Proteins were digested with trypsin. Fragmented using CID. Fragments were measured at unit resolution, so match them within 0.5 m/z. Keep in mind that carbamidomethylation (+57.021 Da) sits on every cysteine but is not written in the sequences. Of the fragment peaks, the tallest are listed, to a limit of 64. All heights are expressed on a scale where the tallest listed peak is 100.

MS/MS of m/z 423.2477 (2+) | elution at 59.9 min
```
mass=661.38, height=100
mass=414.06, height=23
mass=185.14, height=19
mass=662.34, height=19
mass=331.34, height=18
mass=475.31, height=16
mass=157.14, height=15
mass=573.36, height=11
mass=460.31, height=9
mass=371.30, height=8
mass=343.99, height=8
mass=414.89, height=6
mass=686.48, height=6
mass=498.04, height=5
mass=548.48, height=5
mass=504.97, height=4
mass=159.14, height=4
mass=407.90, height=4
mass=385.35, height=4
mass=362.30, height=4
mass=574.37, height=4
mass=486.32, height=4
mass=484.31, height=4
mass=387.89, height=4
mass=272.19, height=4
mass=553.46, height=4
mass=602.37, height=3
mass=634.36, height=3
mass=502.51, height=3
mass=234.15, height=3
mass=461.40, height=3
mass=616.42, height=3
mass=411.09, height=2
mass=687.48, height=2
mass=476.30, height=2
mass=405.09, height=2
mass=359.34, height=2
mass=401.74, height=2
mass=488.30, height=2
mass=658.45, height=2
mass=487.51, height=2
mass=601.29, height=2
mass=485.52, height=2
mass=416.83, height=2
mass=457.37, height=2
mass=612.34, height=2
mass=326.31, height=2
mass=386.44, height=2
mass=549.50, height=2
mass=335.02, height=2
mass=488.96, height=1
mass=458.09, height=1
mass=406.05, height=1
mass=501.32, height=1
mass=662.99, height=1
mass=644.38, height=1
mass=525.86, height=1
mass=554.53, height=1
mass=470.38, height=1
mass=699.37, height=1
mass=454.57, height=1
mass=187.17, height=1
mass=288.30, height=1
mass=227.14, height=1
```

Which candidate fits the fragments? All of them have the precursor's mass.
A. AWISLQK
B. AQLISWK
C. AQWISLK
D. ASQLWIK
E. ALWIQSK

E: ALWIQSK. Matching the b and y ions to the spectrum gives 5 for A, 2 for B, 4 for C, 5 for D and 11 for E.

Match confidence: 99%
What each peak is: 234.15: y_2; 362.30: y_3; 475.31: y_4; 661.38: y_5; 331.34: y_5^2+; 185.14: b_2; 371.30: b_3; 484.31: b_4; 157.14: a_2; 414.06: precursor-H2O^2+; 159.14: imm W; 476.30: y_4 iso1; 662.34: y_5 iso1